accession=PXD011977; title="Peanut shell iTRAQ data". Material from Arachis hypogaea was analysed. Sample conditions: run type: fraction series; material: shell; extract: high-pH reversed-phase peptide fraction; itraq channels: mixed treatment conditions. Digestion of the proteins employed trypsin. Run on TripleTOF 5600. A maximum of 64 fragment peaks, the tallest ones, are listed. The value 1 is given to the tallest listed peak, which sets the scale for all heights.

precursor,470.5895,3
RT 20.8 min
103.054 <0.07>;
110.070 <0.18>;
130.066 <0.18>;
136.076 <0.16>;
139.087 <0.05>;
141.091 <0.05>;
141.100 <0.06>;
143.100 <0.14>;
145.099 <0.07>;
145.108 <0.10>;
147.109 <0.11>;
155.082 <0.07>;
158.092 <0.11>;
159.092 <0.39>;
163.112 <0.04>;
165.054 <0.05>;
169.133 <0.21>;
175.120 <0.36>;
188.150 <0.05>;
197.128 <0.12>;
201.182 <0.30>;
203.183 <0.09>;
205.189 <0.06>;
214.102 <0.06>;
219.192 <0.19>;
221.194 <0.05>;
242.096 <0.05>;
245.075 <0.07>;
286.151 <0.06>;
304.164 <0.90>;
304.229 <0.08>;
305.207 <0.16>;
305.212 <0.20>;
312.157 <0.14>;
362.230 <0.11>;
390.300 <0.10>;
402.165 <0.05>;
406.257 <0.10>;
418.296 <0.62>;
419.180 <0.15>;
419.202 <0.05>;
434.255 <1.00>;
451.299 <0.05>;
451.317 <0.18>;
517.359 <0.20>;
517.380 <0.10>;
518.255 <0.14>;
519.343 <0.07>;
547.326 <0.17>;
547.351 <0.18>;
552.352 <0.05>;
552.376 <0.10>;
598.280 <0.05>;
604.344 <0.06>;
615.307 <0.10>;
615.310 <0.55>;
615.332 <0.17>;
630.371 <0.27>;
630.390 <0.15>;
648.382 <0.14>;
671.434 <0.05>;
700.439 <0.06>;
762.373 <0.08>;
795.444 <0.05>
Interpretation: (+304.21)-ELTFPVDER, 0.99
Mods: an iTRAQ 8-plex tag on the N-terminus
Chemical formula: C56[13C]7H100N15[15N]O20
Backbone bonds with an ion: 7 of 8
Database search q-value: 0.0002
Neutral mass: 1408.747 Da
Order not shown by the fragments: L2-T3
Assigned peaks: 158.092 [y(1)-NH3], 169.133 [int(PV-CO)], 175.120 [y(1)], 197.128 [int(PV)], 245.075 [int(DE)], 286.151 [y(2)-H2O], 304.164 [y(2)], 305.212 [whole tag], 312.157 [int(PVD)], 402.165 [y(3)-NH3], 406.257 [a(1)], 419.180 [y(3)], 434.255 [b(1)], 518.255 [y(4)], 519.343 [a(2)], 598.280 [y(5)-NH3], 615.310 [y(5)], 630.371 [b(3)-H2O], 648.382 [b(3)], 762.373 [y(6)], 795.444 [b(4)]